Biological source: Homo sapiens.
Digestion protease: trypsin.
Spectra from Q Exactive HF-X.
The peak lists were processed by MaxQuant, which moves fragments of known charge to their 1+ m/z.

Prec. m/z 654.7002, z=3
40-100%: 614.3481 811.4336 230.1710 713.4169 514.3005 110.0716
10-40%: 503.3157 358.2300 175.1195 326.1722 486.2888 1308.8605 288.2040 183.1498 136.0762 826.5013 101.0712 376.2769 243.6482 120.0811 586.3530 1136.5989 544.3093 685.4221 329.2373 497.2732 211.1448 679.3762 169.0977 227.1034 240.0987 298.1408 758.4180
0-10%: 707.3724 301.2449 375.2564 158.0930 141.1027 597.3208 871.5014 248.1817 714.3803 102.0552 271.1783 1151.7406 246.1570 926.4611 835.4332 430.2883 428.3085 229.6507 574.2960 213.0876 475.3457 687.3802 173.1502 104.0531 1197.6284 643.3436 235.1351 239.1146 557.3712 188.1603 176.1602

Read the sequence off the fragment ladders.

For the precursor at m/z 654.7002 in charge state 3+, the neutral mass is 1961.079 Da.

y series read C-terminus first; origin at water plus a proton (19.018):
y1 175.1195: +156.1017 = R
y2 288.2040: +113.0845 = L/I
y4 514.3005: +226.0965 = perhaps E + P (order unknown)
y5 643.3436: +129.0431 = E
y6 714.3803: +71.0367 = A
y7 811.4336: +97.0533 = P
y8 926.4611: +115.0275 = D
y10 1136.5989: +210.1378 = perhaps L/I + P (order unknown)
Step from the final y ion to the whole peptide (MH+): 825.49 = a gap of unknown composition

From a start of one proton (1.007), the b ions read from the N-terminal end:
b1 358.2300: +357.2227 = Q with the terminal +229.16
b2 486.2888: +128.0588 = Q
b3 614.3481: +128.0593 = Q
b4 713.4169: +99.0688 = V
b5 826.5013: +113.0844 = L/I

Partial sequence: [TMT6plex]-QQQVL<210.1378>DPAE<226.0965>LR. Read L as L or I.

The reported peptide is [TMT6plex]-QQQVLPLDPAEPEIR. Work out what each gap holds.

210.1378 = PL (calculated 210.137)
226.0965 = PE (calculated 226.095)
Its calculated mass is 1961.078 Da, and the precursor gives 1961.079.

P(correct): 0.99
Peak annotations: 175.1195 y1 +R; 288.2040 y2 +I; 514.3005 y4 +PE; 643.3436 y5 +E; 714.3803 y6 +A; 811.4336 y7 +P; 926.4611 y8 +D; 1136.5989 y10 +PL; 358.2300 b1 +[TMT6plex]-Q; 486.2888 b2 +Q; 614.3481 b3 +Q; 713.4169 b4 +V; 826.5013 b5 +L; 158.0930 y1-NH3; 271.1783 y2-NH3; 497.2732 y4-NH3; 597.3208 b3-NH3; 586.3530 a3; 685.4221 a4; 141.1027 internal PA-CO; 169.0977 internal PA; 183.1498 internal LP-CO; 211.1448 internal LP; 213.0876 internal DP; 227.1034 internal EP; 298.1408 internal PAE; 326.1722 internal PLD; 101.0712 immonium Q; 102.0552 immonium E; 230.1710 tag ion